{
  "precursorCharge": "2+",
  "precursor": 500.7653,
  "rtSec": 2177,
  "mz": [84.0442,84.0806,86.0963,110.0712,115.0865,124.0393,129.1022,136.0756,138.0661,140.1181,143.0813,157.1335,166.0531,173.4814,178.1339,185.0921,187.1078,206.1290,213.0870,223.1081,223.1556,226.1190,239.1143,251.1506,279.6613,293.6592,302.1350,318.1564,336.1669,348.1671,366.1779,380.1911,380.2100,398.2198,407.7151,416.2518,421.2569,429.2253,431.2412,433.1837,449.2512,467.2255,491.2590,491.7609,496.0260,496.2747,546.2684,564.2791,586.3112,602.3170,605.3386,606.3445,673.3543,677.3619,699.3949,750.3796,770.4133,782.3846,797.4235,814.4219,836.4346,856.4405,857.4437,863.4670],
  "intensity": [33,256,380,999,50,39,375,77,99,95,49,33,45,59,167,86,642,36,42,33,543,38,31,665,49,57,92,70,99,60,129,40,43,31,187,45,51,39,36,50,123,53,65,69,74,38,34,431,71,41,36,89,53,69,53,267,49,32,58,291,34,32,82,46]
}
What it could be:
  HLPTHLDPA (0.99)
Mods: none | Molecular formula: C45H69N13O13 | Calculated monoisotopic mass: 999.5138 Da | Precursor mass error: +2.3 ppm | Matched intensity: 68% | Source protein: Nuclear receptor corepressor 1 (NCOR1, O75376) | Protein's organism: Homo sapiens | Neutral mass: 999.516 Da | Order not fixed by the main ion series: P3-T4, P8-A9
Annotation:
- Imm-L/I, 86.0963
- Imm-H, 110.0712
- internal DP-CO, 185.0921
- y2, 187.1078
- internal DP, 213.0870
- a2, 223.1556
- internal TH, 239.1143
- b2, 251.1506
- b5++, 293.6592
- y3, 302.1350
- internal PTH-H2O, 318.1564
- internal PTH, 336.1669
- internal HLD, 366.1779
- b7++, 407.7151
- a4, 421.2569
- b4-H2O, 431.2412
- b4, 449.2512
- internal THLD, 467.2255
- parent-H2O++, 491.7609
- internal PTHLD, 564.2791
- b5, 586.3112
- b6, 699.3949
- y7, 750.3796
- b7, 814.4219
- y8, 863.4670

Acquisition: The biological source of the sample is Homo sapiens. Experimental condition: run type: fraction series; strain: SK-N-MC expressing HLA-A*02:01; material: cells; health: Ewing sarcoma; treatment: interferon gamma; dose: 100 IU/mL; time: 24 h; extract: HLA class I peptides (bb7.2 immunoprecipitation); fraction: 4. Was there a digestion step? No, the peptides were measured without protease treatment. Acquired on Orbitrap Fusion with HCD.